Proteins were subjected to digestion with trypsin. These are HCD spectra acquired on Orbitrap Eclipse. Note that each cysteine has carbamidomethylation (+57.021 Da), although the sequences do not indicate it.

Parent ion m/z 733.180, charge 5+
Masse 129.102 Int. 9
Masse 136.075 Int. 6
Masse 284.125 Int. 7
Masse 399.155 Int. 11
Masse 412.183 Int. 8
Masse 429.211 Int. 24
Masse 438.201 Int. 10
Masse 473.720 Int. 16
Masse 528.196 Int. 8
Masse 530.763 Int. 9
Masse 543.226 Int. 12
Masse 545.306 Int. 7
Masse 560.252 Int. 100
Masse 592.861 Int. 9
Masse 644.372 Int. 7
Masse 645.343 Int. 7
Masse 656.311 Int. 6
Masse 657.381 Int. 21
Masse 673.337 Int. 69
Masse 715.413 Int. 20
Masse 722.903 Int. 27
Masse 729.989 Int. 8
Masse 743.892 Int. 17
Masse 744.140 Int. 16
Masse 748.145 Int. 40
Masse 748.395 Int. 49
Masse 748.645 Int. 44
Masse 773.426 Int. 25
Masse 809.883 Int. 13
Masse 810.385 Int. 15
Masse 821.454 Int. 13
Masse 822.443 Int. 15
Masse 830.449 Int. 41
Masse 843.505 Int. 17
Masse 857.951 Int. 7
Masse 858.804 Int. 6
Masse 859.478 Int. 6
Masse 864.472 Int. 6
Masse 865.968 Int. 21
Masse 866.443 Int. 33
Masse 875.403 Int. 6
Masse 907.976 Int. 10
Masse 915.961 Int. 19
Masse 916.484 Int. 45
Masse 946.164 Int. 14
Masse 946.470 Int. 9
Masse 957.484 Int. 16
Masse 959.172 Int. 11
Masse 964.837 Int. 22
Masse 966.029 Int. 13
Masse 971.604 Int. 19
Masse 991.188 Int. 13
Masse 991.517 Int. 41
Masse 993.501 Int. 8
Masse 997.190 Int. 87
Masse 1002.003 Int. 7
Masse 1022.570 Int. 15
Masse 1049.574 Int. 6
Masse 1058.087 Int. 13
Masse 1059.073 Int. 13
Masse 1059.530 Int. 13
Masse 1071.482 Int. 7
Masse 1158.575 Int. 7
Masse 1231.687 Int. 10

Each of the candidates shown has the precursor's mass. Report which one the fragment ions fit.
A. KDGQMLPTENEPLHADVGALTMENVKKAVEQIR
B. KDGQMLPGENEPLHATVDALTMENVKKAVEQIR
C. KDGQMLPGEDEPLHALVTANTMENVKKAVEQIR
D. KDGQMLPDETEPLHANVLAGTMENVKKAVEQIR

Answer C: KDGQMLPGEDEPLHALVTANTMENVKKAVEQIR.

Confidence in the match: 99%
Ion assignments:
284.125	b3-NH3
399.155	int. PGED
412.183	b4-NH3
429.211	b4
528.196	int. PGEDE
543.226	b5-NH3
545.306	y4
560.252	b5
592.861	y10++
644.372	y5
645.343	a6
656.311	b6-NH3
657.381	y11++
673.337	b6
715.413	y6
722.903	y12++
773.426	y13++
809.883	b15++
810.385	b8-NH3
821.454	y22+++
830.449	y14++
843.505	y7
864.472	y23+++
865.968	y15++
907.976	y16-NH3++
915.961	b17++
916.484	y16++
957.484	b18-H2O++
964.837	y26+++
966.029	y17++
971.604	y8
997.190	y27+++
1002.003	b19++
1022.570	y18++
1049.574	y19-NH3++
1058.087	y19++
1071.482	b10
1231.687	y22++